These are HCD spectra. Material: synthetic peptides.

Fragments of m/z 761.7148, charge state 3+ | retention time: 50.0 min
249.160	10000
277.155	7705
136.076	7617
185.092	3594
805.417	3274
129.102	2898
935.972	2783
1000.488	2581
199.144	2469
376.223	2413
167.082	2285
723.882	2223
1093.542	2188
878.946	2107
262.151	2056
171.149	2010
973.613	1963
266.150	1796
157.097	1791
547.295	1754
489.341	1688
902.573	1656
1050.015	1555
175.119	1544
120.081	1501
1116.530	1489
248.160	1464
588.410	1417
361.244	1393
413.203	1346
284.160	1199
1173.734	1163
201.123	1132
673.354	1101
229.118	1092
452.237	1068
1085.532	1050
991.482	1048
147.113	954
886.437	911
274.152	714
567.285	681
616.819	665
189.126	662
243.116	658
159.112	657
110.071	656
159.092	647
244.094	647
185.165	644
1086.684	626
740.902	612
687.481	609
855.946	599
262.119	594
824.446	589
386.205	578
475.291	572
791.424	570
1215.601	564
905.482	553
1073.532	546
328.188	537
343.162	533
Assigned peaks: y1 +R (175.119), y2 +S (262.151), y4 +RE (547.295), y4++ (274.152), y8++ (452.237), y10++ +TE (567.285), y11++ +V (616.819), y12++ +L (673.354), y13++ +T (723.882), y14++ +Y (805.417), y15++ +F (878.946), y16++ +N (935.972), y17++ +E (1000.488), y18++ +V (1050.015), y19++ +S (1093.542), b2 +PS (185.092), b3 +V (284.160), b4 +E (413.203), y8-NH3 (886.437), y10-NH3 (1116.530), y11-NH3 (1215.601), y17-H2O++ (991.482), b2-H2O (167.082), b3-H2O (266.150), a2 (157.097), VT internal (201.123), VE internal (229.118), EN internal (244.094), NF internal (262.119), VEN internal (343.162), F immonium (120.081), Y immonium (136.076)
Interpretation: PSVENFYTLVTEGALDRESR
Estimated probability: 99%
Molecular formula: C99H155N27O35 | Precursor mass error: +2.0 ppm | Explained intensity: 52% | Neutral mass: 2282.123 Da | Residues the ladder does not order: T11-E12, G13-D16, R17-E18